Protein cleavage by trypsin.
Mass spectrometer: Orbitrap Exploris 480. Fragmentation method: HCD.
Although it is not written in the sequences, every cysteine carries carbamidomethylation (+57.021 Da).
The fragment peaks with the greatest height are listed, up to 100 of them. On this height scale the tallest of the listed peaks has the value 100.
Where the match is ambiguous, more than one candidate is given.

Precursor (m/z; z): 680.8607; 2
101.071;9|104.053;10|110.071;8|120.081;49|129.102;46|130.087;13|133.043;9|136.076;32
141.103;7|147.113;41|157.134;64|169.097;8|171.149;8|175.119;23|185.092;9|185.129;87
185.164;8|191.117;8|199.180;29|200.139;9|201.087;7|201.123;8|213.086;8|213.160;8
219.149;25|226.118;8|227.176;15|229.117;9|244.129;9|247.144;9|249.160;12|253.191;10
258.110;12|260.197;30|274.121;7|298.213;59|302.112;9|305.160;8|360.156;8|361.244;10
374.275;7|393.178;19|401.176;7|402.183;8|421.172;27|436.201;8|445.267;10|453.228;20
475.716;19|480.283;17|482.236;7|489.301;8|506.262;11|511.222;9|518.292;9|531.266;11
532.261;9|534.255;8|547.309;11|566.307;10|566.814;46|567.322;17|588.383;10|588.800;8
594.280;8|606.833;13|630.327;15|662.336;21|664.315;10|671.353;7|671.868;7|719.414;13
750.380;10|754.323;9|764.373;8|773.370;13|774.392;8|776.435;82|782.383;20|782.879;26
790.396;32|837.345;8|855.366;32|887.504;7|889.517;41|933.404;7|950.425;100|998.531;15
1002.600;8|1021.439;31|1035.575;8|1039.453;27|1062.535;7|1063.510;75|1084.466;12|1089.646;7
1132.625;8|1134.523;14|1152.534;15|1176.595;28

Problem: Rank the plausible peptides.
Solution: ALLLCQDADTLK
Match probability: 99%

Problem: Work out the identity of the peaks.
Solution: 950.425 [y8], 185.129 [b2], 1063.510 [y9], 157.134 [a2], 298.213 [b3], 129.102 [y1-H2O], 147.113 [y1], 790.396 [y7], 260.197 [y2], 1176.595 [y10], 662.336 [y6], 475.716 [y8 2+], 130.087 [y1-NH3], 773.370 [y7-NH3], 547.309 [y5], 361.244 [y3], 532.261 [y9 2+], 101.071 [imm Q], 133.043 [imm C(cam)], 402.183 [int. LCQ], 588.800 [y10 2+], 933.404 [y8-NH3]
Likely interfering peptide: VVEHECTPSILGMVDKVK, 3+, precursor 681.02. Ions: 374.275 [y3], 489.301 [y4], 719.414 [y6], 754.323 [b6], 776.435 [y7], 855.366 [b7], 889.517 [y8], 1002.600 [y9], 1039.453 [b9], 1152.534 [b10]